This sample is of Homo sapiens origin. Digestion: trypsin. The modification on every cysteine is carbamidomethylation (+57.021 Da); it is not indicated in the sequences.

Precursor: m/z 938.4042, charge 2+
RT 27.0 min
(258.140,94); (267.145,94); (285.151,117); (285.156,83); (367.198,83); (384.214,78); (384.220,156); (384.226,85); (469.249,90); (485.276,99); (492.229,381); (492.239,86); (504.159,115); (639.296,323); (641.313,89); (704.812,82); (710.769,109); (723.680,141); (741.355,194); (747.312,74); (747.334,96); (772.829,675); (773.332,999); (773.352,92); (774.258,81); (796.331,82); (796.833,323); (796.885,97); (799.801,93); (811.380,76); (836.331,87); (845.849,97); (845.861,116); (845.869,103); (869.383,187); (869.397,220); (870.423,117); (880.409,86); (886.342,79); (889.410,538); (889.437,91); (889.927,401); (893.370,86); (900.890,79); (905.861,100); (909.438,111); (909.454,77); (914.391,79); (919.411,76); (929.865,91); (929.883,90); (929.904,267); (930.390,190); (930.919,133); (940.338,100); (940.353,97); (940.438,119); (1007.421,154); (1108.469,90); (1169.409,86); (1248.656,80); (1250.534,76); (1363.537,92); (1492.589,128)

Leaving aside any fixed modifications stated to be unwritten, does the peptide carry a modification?
Yes, record phosphorylation on S8.

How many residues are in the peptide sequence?
16 amino acid residues.

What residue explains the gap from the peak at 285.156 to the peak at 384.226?
The match is valine (V): gap 99.070, residue mass 99.068.

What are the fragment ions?
| m/z | ion |
|---|---|
| 258.140 | y2-H2O |
| 267.145 | b3-H2O |
| 285.156 | b3 |
| 367.198 | b4-NH3 |
| 384.226 | b4 |
| 492.229 | y4 |
| 639.296 | y5 |
| 741.355 | b7 |
| 747.334 | y13-H3PO4 2+ |
| 796.331 | y13 2+ |
| 796.885 | y14-H3PO4 2+ |
| 845.861 | y14 2+ |
| 869.383 | y7 |
| 889.410 | parent-H3PO4 2+ |
| 900.890 | y15-H2O 2+ |
| 909.438 | b9-H3PO4 |
| 929.883 | parent-NH3 2+ |
| 930.390 | parent-NH3 2+ M+1 |
| 1007.421 | b9 |
| 1108.469 | b10 |
| 1363.537 | y11 |
| 1492.589 | y12 |

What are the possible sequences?
#1 GQVVENNS[Phospho]VTEFSEEK 99%